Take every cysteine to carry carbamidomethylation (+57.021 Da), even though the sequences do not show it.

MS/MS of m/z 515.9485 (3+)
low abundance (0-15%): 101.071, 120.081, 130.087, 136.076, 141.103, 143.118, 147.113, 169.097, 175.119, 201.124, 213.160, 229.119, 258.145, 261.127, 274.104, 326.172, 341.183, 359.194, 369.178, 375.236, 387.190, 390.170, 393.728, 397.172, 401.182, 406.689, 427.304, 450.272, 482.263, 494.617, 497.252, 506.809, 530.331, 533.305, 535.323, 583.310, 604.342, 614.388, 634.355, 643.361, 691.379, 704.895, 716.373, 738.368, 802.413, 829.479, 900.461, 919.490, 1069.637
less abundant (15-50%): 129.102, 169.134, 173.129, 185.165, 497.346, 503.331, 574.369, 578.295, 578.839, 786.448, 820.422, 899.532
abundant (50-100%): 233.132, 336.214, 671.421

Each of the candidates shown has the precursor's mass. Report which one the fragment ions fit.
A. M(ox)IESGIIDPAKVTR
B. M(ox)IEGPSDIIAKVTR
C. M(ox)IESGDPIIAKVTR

The peptide is M(ox)IESGIIDPAKVTR (A).

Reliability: very strong
Fragment assignments: int(PA-CO) at 141.103, int(PA) at 169.097, int(VT-CO) at 173.129, y1 at 175.119, int(VT) at 201.124, int(ID) at 229.119, a2 at 233.132, int(SGI) at 258.145, b2 at 261.127, int(ESG) at 274.104, b3-CH4SO at 326.172, y6²⁺ at 336.214, y3 at 375.236, int(IESG) at 387.190, b3 at 390.170, y7²⁺ at 393.728, y8²⁺ at 450.272, prec-CH4SO³⁺ at 494.617, y4 at 503.331, y9²⁺ at 506.809, y10²⁺ at 535.323, y5 at 574.369, y11²⁺ at 578.839, b6-CH4SO at 583.310, y12-H2O²⁺ at 634.355, y12²⁺ at 643.361, y6 at 671.421, y7 at 786.448, y8 at 899.532, y10 at 1069.637